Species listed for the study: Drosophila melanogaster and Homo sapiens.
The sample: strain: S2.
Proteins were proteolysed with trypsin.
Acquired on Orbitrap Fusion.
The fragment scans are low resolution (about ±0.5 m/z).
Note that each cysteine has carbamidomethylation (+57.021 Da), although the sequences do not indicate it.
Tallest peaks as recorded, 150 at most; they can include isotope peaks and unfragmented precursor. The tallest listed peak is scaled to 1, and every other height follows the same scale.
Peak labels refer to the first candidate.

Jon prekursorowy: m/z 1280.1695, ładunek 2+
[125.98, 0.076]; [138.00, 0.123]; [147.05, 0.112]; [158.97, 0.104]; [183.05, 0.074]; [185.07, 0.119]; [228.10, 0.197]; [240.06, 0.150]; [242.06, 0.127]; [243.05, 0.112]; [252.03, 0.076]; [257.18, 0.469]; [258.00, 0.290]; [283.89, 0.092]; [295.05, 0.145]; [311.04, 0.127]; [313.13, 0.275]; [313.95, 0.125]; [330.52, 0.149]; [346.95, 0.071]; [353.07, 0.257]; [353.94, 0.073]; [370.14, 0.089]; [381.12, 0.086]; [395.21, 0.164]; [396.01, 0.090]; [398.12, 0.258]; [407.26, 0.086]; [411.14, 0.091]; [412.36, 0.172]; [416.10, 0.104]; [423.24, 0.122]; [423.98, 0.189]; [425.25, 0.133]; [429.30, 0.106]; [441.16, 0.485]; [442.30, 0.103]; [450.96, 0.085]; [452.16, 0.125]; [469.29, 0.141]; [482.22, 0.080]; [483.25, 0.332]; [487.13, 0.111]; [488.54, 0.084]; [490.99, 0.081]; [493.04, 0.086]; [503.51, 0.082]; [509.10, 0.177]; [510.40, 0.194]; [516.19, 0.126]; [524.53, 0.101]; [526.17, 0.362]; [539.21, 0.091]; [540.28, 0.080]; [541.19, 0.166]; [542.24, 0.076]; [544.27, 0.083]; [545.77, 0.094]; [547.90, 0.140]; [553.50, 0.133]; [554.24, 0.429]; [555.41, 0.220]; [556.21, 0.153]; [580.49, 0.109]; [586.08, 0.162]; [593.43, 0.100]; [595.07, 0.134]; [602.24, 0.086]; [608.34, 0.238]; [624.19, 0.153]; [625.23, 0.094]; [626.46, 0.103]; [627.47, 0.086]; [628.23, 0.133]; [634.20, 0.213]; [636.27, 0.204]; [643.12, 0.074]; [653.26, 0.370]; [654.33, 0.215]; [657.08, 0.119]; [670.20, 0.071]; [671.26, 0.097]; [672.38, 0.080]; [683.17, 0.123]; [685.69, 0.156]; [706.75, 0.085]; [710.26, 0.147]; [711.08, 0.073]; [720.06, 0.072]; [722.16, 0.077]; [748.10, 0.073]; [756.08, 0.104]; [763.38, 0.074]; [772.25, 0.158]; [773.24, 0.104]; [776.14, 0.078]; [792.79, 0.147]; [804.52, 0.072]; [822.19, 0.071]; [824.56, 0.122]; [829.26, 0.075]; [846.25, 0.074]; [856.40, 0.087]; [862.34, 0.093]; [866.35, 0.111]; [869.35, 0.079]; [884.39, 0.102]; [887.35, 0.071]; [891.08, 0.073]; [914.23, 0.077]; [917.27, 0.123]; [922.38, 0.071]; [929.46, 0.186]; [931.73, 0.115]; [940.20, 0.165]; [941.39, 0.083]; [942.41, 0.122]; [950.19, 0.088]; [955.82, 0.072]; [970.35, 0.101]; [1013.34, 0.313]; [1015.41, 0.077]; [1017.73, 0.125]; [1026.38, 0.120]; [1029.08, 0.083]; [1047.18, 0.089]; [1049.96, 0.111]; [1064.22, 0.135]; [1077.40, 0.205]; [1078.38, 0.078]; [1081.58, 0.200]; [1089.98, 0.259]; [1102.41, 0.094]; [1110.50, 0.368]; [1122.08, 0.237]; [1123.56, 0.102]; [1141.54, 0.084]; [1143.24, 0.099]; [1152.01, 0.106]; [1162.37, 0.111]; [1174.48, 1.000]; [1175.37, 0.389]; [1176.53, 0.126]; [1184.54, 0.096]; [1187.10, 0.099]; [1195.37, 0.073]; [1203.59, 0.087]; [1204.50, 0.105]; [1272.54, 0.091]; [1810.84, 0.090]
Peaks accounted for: 1174.48 y10; 441.16 b4; 554.24 b5; 1175.37 y10 M+1; 653.26 b6; 526.17 a5; 1013.34 b10; 313.13 b3; 634.20 y5; 1077.40 y9; 636.27 b6-NH3; 228.10 y2-H2O; 295.05 b3-H2O; 185.07 b2; 147.05 y1; 487.13 y4; 866.35 b9-H2O; 442.30 b4 M+1; 884.39 b9; 862.34 y7; 1272.54 b13; 856.40 a9; 1078.38 y9 M+1; 722.16 b7-H2O; 829.26 y15-H2O^2
Matches:
1. ALQQLVSSGESTALPSQDLM(+15.99)QIVK (high)
Monoisotopic mass: 2558.3262 Da; Precursor error: -0.7 ppm; Share of listed intensity explained: 27%; Source protein: Integrator complex subunit 15 (IntS15, Q9VPF9); Protein positions: 280-303; Species: Drosophila melanogaster; Stretches of unproven order: A1-L2, S7-G9, S11-A13, S16-Q17, D18-L19, Q21-V23